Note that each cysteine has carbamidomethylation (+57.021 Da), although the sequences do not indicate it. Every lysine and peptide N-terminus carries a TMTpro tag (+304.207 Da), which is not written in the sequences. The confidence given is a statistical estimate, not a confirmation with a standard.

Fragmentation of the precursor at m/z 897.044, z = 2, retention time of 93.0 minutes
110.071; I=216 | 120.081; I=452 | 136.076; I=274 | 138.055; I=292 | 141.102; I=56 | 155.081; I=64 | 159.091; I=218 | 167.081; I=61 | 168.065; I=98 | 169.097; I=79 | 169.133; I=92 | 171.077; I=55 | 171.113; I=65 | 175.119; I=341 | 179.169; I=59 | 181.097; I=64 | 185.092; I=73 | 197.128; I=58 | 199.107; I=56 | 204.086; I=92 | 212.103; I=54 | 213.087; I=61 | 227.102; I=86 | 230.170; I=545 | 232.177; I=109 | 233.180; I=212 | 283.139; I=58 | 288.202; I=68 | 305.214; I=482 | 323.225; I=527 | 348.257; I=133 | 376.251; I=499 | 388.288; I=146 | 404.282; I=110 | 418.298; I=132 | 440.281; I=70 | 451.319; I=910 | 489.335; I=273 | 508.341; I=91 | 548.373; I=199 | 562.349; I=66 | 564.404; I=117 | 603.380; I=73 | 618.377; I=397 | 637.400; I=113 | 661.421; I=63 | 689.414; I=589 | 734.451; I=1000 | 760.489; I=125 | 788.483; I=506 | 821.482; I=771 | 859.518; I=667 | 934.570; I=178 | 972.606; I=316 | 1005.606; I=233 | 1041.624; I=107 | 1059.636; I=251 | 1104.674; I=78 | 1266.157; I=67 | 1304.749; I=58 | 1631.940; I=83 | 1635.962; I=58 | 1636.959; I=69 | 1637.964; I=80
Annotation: y1 +K 451.319, y2 +W 637.400, y3 +P 734.451, y4 +S 821.482, y5 +I 934.570, y6 +A 1005.606, y7 +V 1104.674, y9 +EA 1304.749, b1 +A 376.251, b2 +I 489.335, b3 +E 618.377, b4 +A 689.414, b5 +V 788.483, b6 +A 859.518, b7 +I 972.606, b8 +S 1059.636, b8-H2O 1041.624, a1 348.257, a4 661.421, a5 760.489, int(SP-H2O) 167.081, int(AV) 171.113, int(SP) 185.092, Imm-W 159.091, whole tag 305.214
Interpretation: AIEAVAISPWK, 0.99
PTMs: only the fixed ones; Theoretical neutral mass: 1792.0744 Da; Backbone bonds with an ion: 10 of 10; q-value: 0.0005; Observed mass: 1792.073 Da

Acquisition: Sample organism: Homo sapiens. Digestion: trypsin. Mass spectrometer: Orbitrap Exploris 480. Fragmentation method: HCD.